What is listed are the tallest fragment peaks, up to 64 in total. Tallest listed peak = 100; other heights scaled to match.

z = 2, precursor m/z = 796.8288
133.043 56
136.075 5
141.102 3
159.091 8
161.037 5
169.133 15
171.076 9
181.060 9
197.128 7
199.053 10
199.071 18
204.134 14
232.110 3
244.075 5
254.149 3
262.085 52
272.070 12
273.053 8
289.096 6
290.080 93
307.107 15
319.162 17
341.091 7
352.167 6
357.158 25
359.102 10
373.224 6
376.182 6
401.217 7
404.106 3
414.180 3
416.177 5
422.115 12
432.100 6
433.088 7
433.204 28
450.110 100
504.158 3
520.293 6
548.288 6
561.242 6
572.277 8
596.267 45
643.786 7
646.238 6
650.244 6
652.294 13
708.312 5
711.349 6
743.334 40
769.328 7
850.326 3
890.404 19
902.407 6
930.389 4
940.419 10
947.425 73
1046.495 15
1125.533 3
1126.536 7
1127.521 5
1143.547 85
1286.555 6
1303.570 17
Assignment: C(+57.02)EC(+57.02)PVGFFYNDK(+57.02) 70%
Observed mass: 1591.643 Da
Matched peaks: 204.13 = y1, 319.16 = y2, 433.20 = y3, 596.27 = y4, 743.33 = y5, 890.40 = y6, 947.43 = y7, 1046.50 = y8, 1143.55 = y9, 572.28 = y9(2+), 1303.57 = y10, 652.29 = y10(2+), 290.08 = b2, 450.11 = b3, 646.24 = b5, 850.33 = b7, 416.18 = y3-NH3, 1125.53 = y9-H2O, 1286.56 = y10-NH3, 272.07 = b2-H2O, 432.10 = b3-H2O, 133.04 = a1, 262.09 = a2, 422.12 = a3, 169.13 = internal-PV-CO, 197.13 = internal-PV, 254.15 = internal-PVG, 352.17 = internal-GFF, 357.16 = internal-C(+57.02)PV, 401.22 = internal-PVGF, 414.18 = internal-C(+57.02)PVG, 548.29 = internal-PVGFF, 711.35 = internal-PVGFFY, 136.08 = imm. Y

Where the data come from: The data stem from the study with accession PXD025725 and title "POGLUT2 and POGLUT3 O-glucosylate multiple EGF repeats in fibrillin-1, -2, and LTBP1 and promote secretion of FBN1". Sample source (organism): Homo sapiens. Conditions of this sample: strain: HEK293T; material: recombinant protein purified from conditioned medium; genotype: POGLUT2 and POGLUT3 double knockout; protein: FBN1 C-terminal fragment. Enzymatic digestion was performed using trypsin. Instrument used: Q Exactive. Fragmentation used: HCD.